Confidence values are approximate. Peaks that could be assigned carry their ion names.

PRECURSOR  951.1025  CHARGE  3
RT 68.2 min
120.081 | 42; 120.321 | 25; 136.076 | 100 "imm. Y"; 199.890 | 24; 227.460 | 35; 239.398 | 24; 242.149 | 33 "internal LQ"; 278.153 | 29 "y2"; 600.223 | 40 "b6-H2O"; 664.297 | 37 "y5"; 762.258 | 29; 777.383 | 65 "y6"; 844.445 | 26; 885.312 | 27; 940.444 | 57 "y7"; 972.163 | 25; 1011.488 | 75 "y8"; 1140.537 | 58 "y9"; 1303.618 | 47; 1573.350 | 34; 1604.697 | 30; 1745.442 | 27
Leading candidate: EDSTNAILQYIDANYEAYLQEEMK
Certainty: good
Alternatives: nothing close
Modified residues: none; Calculated mass: 2850.2906 Da; Mass error: -1.7 ppm; Share of listed intensity explained: 55%; Cleavages seen: 6 of 23; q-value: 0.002; Order taken from the database: E1-Y15, Q20-E22, M23-K24

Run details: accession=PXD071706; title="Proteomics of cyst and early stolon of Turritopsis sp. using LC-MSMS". Conditions of this sample: organism: Turritopsis sp; material: early stolon; treatment: mechanical injury. Digestion was done with trypsin. Instrument: LTQ Orbitrap (fragmentation by HCD).